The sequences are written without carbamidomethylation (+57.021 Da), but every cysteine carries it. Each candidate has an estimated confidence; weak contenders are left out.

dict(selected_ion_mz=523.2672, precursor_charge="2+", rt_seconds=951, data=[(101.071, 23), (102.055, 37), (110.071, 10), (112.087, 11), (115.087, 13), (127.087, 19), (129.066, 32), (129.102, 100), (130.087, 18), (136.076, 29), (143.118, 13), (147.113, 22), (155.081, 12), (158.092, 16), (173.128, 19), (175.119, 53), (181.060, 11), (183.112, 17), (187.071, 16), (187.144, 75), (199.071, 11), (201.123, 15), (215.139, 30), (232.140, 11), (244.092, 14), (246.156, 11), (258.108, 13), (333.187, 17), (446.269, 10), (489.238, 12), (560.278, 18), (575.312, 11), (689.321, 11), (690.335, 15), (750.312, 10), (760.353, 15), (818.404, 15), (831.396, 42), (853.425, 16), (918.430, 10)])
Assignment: TLAAEAAGEGR, very strong, 99%
Mods: none; Chemical formula: C42H72N14O17; Calculated monoisotopic mass: 1044.5200 Da; Bond coverage: 7 of 10; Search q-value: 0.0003; From protein: Uncharacterized protein (PHATRDRAFT_48573, B7G7Q5); Residues whose order the peaks leave open: T1-L2, A7-E9
Identified fragments:
102.055 imm. E
112.087 imm. R-NH3
158.092 y1-NH3
175.119 y1
187.144 a2
215.139 b2
232.140 y2
244.092 internal-GEG
258.108 internal-AGE
489.238 y5
560.278 y6
689.321 y7
760.353 y8
831.396 y9

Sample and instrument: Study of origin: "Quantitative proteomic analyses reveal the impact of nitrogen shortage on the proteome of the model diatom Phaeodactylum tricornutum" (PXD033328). The material is from Phaeodactylum tricornutum. The study provides a reference proteome of the model diatom Phaeodactylum tricornutum under nitrogen shortage. Cells were grown for 7 days in triplicate flasks in nitrogen-rich (10N10P) or nitrate-free (00N10P) artificial seawater medium, and proteomes were compared by label-free quantitative proteomics. Sample conditions: strain: Pt1 CCMP2561; material: cells; time: 7 days. The digest was prepared with trypsin. The mass spectrometer used was Q Exactive HF, with HCD as the fragmentation method.